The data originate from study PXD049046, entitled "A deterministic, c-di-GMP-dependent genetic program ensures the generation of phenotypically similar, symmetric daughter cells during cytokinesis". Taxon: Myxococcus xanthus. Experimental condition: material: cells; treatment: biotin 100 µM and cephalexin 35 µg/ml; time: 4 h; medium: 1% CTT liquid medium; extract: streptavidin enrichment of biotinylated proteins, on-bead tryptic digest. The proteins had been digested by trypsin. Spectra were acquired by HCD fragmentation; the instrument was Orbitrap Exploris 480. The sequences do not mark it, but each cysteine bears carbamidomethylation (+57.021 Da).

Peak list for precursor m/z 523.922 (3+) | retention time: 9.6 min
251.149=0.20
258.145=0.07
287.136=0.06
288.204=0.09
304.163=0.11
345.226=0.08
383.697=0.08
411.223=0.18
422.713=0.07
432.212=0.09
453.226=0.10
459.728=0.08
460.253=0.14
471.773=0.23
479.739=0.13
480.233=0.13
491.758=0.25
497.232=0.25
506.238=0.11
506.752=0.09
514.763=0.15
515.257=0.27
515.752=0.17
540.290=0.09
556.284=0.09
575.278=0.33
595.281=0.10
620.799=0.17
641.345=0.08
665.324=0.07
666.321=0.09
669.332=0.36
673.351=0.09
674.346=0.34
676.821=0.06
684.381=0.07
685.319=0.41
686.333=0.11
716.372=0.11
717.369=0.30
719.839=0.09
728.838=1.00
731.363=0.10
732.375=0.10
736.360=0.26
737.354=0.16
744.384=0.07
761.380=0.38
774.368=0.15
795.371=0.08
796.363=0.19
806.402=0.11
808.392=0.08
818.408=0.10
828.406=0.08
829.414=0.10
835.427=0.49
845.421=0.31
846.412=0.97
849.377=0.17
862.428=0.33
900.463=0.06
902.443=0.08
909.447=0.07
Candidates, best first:
1. ISEEEAQRPPEER: very strong
PTMs: none | Explained intensity: 20% | Bonds covered: 6 of 12 | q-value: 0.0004 | Observed mass: 1568.744 Da | Order not shown by the fragments: A6-E11, E12-R13
Peak identities: y2-NH3+ at 287.136 | y2+ at 304.163 | y6-NH3++ at 383.697 | y8++ at 491.758 | y9++ at 556.284 | y10++ at 620.799 | y11++ at 685.319 | y12-H2O++ at 719.839 | y12++ at 728.838